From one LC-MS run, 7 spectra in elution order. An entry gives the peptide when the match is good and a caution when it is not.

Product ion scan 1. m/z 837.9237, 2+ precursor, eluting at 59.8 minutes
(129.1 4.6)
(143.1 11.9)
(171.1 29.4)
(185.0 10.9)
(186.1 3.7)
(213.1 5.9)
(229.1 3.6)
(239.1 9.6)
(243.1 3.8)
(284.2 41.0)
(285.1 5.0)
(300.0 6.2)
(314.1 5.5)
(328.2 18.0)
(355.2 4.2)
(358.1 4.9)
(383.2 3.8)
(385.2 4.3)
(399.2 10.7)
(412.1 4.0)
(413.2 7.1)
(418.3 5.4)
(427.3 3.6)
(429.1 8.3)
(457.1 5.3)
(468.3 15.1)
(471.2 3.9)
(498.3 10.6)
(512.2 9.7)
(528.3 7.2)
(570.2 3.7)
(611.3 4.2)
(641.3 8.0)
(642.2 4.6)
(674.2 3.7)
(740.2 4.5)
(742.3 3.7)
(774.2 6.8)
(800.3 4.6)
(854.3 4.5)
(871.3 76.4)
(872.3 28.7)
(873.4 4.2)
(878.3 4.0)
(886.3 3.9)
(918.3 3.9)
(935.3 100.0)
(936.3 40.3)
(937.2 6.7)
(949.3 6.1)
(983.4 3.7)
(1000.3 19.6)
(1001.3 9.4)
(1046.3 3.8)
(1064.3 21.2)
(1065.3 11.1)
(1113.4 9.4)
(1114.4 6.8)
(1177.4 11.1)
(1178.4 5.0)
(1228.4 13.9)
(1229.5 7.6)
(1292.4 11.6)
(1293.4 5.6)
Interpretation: no peptide assigned

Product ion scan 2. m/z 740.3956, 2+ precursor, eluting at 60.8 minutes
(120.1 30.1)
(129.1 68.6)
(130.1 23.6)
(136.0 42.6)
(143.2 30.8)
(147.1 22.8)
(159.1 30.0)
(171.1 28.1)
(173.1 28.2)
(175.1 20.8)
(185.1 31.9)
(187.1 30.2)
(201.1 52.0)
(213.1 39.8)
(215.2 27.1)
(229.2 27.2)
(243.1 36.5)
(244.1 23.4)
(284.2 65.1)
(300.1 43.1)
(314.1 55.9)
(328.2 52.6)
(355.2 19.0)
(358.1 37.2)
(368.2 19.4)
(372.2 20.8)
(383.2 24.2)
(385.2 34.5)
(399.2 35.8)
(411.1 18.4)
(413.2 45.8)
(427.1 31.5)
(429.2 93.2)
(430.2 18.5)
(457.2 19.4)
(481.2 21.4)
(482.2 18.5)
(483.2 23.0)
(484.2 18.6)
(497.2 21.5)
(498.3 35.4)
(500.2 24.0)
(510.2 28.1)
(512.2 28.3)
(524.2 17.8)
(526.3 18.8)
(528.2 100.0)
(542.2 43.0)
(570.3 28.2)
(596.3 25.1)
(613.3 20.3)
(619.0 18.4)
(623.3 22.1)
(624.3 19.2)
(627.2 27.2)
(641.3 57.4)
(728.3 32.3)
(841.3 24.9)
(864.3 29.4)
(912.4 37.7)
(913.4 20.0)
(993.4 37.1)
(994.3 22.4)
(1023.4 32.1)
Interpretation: no peptide assigned

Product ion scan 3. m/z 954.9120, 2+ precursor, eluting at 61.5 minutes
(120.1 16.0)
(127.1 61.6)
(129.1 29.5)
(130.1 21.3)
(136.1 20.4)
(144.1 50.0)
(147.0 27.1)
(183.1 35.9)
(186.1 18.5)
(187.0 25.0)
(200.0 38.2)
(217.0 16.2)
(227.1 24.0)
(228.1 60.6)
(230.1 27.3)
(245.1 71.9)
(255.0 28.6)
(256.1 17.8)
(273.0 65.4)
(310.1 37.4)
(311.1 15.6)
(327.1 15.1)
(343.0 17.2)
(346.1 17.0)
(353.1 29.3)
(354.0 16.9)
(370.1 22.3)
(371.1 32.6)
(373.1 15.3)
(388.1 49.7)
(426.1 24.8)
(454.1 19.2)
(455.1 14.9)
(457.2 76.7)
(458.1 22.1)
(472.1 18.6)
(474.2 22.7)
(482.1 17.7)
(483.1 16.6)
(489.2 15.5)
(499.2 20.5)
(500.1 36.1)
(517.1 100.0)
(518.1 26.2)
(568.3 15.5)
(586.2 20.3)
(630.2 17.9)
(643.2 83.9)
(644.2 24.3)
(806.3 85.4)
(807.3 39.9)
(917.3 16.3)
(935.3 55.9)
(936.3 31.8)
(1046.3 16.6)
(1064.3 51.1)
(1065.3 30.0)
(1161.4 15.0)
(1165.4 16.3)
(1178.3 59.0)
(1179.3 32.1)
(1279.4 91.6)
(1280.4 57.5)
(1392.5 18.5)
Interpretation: [Carbamidomethyl]-NTDEITNEEYGEFYK (tentative, 45%)
Peak identities: 517.1 b4; 1279.4 y10; 806.3 y6; 643.2 y5; 457.2 y3; 245.1 a2; 273.0 b2; 1178.3 y9; 1280.4 y10 isotope; 935.3 y7; 1064.3 y8; 144.1 a1; 388.1 b3; 807.3 y6 isotope; 310.1 y2; 500.1 b4-NH3; 371.1 b3-NH3; 1179.3 y9 isotope; 936.3 y7 isotope; 1065.3 y8 isotope; 255.0 b2-H2O; 147.0 y1; 518.1 b4 isotope; 644.2 y5 isotope; 370.1 b3-H2O; 458.1 y3 isotope; 499.2 b4-H2O; 136.1 immonium Y; 586.2 y4; 1392.5 y11; 630.2 b5; 1046.3 y8-H2O; 917.3 y7-H2O; 120.1 immonium F; 568.3 y4-H2O; 1161.4 y9-NH3

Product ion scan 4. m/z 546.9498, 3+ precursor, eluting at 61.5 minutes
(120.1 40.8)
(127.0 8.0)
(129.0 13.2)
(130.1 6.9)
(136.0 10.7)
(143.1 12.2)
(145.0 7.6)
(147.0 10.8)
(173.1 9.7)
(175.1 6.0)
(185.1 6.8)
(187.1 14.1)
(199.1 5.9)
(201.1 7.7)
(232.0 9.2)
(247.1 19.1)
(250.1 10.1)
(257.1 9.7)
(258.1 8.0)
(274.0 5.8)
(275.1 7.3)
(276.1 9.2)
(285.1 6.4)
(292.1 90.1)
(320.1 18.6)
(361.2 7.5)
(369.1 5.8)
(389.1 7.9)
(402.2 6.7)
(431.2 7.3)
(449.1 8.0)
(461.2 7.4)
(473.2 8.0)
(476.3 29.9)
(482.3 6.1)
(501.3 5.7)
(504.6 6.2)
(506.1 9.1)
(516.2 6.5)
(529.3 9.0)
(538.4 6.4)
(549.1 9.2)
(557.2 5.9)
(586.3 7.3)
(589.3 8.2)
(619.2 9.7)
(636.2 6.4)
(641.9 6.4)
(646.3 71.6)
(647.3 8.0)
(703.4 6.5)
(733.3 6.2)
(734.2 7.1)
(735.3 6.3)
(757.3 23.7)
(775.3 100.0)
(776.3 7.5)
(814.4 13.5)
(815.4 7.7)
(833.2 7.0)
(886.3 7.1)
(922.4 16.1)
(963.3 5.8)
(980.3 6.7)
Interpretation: DVEPHVVEPSFGIGR at M+1 (tentative, 45%)
Peak identities: 120.1 immonium F; 187.1 a2; 173.1 y3++ or b3++; 619.2 b11++ or y6-NH3; 549.1 y5; 232.0 y2; 402.2 y4; 733.3 y7; 175.1 y1

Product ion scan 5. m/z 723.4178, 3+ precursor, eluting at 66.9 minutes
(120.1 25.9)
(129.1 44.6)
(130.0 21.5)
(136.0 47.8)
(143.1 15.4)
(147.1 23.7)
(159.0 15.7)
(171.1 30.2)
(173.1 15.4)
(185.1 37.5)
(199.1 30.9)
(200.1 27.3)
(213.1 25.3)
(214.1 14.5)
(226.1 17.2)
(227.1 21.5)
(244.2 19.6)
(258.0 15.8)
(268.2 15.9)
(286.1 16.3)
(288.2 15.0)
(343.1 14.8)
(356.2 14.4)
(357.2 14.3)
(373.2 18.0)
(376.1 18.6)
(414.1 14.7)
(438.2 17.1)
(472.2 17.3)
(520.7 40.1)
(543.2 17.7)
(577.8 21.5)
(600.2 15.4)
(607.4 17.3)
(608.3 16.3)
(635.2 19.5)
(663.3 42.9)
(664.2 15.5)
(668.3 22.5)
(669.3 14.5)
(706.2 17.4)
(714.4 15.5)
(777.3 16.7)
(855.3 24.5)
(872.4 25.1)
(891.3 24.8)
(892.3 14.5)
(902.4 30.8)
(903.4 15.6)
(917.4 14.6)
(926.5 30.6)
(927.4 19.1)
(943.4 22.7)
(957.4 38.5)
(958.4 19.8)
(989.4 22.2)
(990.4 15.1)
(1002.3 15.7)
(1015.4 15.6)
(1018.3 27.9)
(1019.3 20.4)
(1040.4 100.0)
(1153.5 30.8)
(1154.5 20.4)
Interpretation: unassigned

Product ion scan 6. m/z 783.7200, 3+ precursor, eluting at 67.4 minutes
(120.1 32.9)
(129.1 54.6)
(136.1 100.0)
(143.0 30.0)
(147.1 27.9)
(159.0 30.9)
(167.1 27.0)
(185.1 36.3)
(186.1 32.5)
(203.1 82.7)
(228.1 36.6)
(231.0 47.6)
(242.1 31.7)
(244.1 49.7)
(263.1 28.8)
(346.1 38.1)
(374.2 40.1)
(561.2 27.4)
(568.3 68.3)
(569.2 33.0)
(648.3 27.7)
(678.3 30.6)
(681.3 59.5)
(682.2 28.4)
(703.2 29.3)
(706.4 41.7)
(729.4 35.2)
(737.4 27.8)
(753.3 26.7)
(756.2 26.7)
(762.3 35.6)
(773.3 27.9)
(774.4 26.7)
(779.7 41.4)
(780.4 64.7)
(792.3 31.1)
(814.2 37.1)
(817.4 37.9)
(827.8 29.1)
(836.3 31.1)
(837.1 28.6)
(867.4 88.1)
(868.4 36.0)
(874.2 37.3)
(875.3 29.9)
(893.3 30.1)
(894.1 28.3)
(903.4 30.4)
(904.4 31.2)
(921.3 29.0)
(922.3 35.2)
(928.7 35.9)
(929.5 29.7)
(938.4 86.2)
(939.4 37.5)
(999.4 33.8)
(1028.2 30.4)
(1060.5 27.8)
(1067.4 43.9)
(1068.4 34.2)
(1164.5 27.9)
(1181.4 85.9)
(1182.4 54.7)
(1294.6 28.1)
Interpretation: TEDM[Oxidation]ANLTYLNEASVIH[Carbamidomethyl]NLK (leaning, 75%)
Peak identities: 136.1 immonium Y; 867.4 y7; 938.4 y8; 1181.4 y10; 203.1 a2; 568.3 y4; 780.4 y6; 681.3 y5; 1182.4 y10 isotope; 231.0 b2; 1067.4 y9; 706.4 b12++; 779.7 y13++; 374.2 y3; 346.1 b3; 939.4 y8 isotope; 874.2 b8-H2O; 868.4 y7 isotope; 729.4 y12++; 1068.4 y9 isotope; 569.2 y4 isotope; 242.1 y2-H2O; 836.3 y14++; 678.3 b6; 893.3 y15++; 827.8 y14-NH3++ or y14-H2O++; 682.2 y5 isotope; 1294.6 y11; 147.1 y1; 1164.5 y10-NH3; 648.3 y11++

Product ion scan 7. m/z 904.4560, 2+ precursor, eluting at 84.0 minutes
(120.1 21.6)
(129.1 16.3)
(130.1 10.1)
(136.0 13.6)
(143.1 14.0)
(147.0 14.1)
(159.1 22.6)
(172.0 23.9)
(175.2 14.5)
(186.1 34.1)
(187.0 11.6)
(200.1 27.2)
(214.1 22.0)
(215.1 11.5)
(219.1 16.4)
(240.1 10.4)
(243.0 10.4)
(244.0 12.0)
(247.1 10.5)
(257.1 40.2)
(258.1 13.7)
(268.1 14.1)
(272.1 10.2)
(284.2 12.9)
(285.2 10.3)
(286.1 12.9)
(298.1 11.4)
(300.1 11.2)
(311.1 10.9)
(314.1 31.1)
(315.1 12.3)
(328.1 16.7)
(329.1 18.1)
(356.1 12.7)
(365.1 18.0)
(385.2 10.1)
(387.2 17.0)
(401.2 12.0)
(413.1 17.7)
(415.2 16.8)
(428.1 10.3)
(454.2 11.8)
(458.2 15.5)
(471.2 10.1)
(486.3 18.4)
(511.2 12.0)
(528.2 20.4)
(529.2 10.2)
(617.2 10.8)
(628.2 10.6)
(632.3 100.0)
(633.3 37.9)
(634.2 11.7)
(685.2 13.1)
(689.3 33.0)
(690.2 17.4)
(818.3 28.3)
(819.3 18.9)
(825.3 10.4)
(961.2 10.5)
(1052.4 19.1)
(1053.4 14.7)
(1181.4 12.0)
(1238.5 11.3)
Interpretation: AANVD[Carbamidomethyl]VESFWPGLFAK (doubtful, 35%) or AANVDVE[Carbamidomethyl]SFWPGLFAK (doubtful, 30%) or [Carbamidomethyl]-AANVDVESFWPGLFAK (doubtful, 15%)
Peak identities (best match): 632.3 y6; 257.1 b3; 633.3 y6 isotope; 818.3 y7; 200.1 y2-H2O; 159.1 immonium W; 120.1 immonium F; 528.2 b5; 1052.4 y9; 819.3 y7 isotope; 365.1 y3; 328.1 a4; 129.1 y1-H2O; 1053.4 y9 isotope; 147.0 y1; 143.1 b2; 356.1 b4; 511.2 b5-NH3; 1181.4 y10; 825.3 b8-H2O

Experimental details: The sample analysed here came from Exaiptasia diaphana. Recorded for this sample: material: host tissue fraction (symbionts removed). Proteins were digested with trypsin. Mass spectrometer Orbitrap Fusion Lumos, fragmentation HCD. Expect fragment mass errors of up to 0.5 m/z.